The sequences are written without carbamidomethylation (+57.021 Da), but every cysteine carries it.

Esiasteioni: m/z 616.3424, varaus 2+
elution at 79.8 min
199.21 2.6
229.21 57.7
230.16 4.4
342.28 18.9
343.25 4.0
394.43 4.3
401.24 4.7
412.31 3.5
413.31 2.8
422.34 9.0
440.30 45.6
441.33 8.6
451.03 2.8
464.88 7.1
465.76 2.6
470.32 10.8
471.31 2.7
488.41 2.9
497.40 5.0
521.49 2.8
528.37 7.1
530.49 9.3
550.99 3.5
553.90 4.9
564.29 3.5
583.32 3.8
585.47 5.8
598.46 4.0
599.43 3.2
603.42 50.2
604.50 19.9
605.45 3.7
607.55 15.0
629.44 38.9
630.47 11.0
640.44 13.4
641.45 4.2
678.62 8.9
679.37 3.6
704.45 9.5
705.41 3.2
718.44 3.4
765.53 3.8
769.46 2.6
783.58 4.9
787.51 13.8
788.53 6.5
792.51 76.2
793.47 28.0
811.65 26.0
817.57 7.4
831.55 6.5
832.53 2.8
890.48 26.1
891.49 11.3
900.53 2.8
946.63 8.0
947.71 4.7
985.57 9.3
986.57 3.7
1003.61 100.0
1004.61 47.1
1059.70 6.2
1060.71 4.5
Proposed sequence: TAPGIYTWLPL (near certain)
Modified residues: none
Elemental formula: C61H90N12O15
Calculated monoisotopic mass: 1230.6649 Da
Precursor error: +4.4 ppm
From protein: Proline--tRNA ligase (proS, U1F940)
Precursor neutral mass: 1230.670 Da
Fragment annotation:
y2: 229.21
y3: 342.28
a5: 412.31
b5-H2O: 422.34
b5: 440.30
b5 M+1: 441.33
y4: 528.37
b6-H2O: 585.47
b6: 603.42
b6 M+1: 604.50
precursor-H2O++: 607.55
y5: 629.44
y5 M+1: 630.47
b7: 704.45
b7 M+1: 705.41
y6: 792.51
y6 M+1: 793.47
b8: 890.48
b8 M+1: 891.49
b9-H2O: 985.57
b9-H2O M+1: 986.57
b9: 1003.61
b9 M+1: 1004.61
y9: 1059.70
y9 M+1: 1060.71

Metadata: Organism(s): Cutibacterium granulosum DSM 20700. Cleavage enzyme: trypsin. MS instrument: Orbitrap Fusion Lumos | fragmentation: CID. Fragment m/z values are accurate only to about 0.5.